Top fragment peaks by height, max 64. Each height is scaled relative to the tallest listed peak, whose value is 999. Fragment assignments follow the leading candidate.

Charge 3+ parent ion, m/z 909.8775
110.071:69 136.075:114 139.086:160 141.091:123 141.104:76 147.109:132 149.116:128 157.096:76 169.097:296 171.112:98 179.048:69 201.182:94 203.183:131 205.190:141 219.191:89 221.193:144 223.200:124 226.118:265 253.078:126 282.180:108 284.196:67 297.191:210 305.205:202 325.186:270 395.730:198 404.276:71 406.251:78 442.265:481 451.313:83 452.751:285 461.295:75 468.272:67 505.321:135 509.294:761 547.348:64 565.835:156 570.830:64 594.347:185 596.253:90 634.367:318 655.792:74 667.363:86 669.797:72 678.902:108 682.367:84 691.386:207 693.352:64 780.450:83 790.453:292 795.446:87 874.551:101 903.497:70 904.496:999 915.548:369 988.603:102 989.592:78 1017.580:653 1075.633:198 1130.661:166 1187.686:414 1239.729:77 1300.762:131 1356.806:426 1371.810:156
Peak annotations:
y(5)	442.265
y(6)	874.551
y(7)	988.603
y(8)	1075.633
y(11)	1356.806
y(11)++	678.902
b(1)	406.251
b(2)	505.321
b(3)	634.367
b(4)	691.386
b(5)	790.453
b(6)	904.496
b(7)	1017.580
b(8)	1130.661
b(9)	1187.686
b(10)	1300.762
b(11)	1371.810
a(7)	989.592
int GV	157.096
int AP	169.097
int IG	171.112
int PGA	226.118
int LAP	282.180
int IIG	284.196
int PGAV	325.186
int NK[+304.2054]	547.348
int PAISNK[+304.2054]	915.548
Interpretation: [+304.2054]-TVEGVNIIGLAPAISNK[+304.2054]PGAVV
Assignment confidence: very strong, 99%
Modifications: an iTRAQ 8-plex tag on the N-terminus and an iTRAQ 8-plex tag on K17
Elemental formula: C109[13C]14H211N31[15N]2O35
Calculated mass: 2726.6156 Da
Matched intensity: 58%
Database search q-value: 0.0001
Taxon: Penaeus vannamei

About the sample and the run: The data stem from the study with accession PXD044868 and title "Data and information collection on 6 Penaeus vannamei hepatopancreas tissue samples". The sample is from Penaeus vannamei. The sample: material: hepatopancreas; treatment: white spot syndrome virus infection; time: 12 h post infection. The sample was digested using trypsin. Instrument = Q Exactive HF.